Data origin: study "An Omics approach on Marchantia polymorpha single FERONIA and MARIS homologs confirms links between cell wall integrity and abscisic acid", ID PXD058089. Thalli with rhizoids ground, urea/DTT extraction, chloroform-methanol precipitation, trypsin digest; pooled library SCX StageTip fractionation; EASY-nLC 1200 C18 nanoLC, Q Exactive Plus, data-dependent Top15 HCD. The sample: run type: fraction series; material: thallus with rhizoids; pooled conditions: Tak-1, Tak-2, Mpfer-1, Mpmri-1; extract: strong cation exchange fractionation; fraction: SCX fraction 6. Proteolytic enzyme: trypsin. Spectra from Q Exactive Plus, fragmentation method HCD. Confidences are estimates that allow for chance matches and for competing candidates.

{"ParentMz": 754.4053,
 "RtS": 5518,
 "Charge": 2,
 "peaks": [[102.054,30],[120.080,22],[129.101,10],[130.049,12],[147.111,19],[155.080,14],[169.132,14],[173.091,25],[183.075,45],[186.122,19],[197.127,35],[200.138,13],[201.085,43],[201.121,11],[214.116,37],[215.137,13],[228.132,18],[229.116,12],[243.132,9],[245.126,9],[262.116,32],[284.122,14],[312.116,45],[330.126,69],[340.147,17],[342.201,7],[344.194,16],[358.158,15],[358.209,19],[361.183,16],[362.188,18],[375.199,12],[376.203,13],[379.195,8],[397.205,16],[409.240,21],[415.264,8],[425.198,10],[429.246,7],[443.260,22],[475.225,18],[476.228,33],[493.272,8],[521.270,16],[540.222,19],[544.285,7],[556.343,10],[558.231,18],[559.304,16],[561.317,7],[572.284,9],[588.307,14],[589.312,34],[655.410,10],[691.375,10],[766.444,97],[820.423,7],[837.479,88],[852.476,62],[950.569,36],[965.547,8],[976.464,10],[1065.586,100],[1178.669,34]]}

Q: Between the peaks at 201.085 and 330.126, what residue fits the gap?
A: Delta = 129.041; match: glutamate (E) (residue mass 129.043).

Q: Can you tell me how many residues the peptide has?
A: Peptide length = 13 residues.

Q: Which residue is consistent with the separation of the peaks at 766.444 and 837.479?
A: The gap amounts to 71.035; the matching residue is alanine (A) at residue mass 71.037.

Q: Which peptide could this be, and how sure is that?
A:
1) EAEIDIAPFLYVK | 0.99

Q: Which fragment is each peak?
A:
147.111 → y1+ +K
409.240 → y3+ +YV
766.444 → y6+ +PFL
837.479 → y7+ +A
950.569 → y8+ +I
1065.586 → y9+ +D
1178.669 → y10+ +I
201.085 → b2+ +EA
330.126 → b3+ +E
558.231 → b5+ +ID
129.101 → y1-H2O+
183.075 → b2-H2O+
312.116 → b3-H2O+
425.198 → b4-H2O+
540.222 → b5-H2O+
102.054 → a1+
173.091 → a2+
201.121 → int ID-CO
215.137 → int EI-CO
229.116 → int ID
243.132 → int EI
245.126 → int PF
340.147 → int EID-H2O
342.201 → int IDI
358.158 → int EID
358.209 → int PFL
397.205 → int DIAP
429.246 → int IAPF
521.270 → int PFLY
120.080 → imm F
Likely also present: VPVFVLPPVPDISK (2+, m/z 753.95): b2+ 197.127, b4+ 443.260, y5+ 559.304, b6+ 655.410, y8+ 852.476